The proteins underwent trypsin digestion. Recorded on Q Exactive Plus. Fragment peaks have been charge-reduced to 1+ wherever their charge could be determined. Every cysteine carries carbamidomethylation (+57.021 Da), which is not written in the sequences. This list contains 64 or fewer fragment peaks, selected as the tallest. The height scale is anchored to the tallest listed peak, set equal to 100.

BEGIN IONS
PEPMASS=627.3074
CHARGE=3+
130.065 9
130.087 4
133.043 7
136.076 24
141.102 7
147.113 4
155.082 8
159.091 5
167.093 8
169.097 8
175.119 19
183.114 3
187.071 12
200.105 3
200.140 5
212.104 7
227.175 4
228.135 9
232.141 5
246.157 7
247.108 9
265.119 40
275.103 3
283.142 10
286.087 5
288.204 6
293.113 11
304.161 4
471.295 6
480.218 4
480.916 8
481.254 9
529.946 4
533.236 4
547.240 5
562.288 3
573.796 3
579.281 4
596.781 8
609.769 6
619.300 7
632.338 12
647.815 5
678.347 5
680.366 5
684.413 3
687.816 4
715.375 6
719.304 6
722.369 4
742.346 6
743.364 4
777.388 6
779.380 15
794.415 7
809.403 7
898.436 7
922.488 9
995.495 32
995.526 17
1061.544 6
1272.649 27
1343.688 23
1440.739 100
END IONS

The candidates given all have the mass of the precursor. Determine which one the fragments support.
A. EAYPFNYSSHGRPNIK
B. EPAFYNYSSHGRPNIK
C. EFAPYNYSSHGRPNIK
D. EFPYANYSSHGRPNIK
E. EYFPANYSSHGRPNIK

EYFPANYSSHGRPNIK, candidate E. How many b and y ions does each candidate match? 5 for A, 5 for B, 5 for C, 6 for D and 8 for E.

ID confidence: 0.99
Fragment matches:
y(1)	147.113
y(4)	471.295
y(6)	684.413
y(11)	1272.649
y(12)	1343.688
y(13)	1440.739
y(13) 3+	480.916
y(14) 2+	794.415
y(14) 3+	529.946
b(2)	293.113
y(1)-NH3	130.087
b(2)-H2O	275.103
a(2)	265.119
int PA-CO	141.102
int PA	169.097
int NI-CO	200.140
int PN	212.104
int NI	228.135
int PAN	283.142
int PANYS	533.236
imm Y	136.076
y(13) 3+ M+1	481.254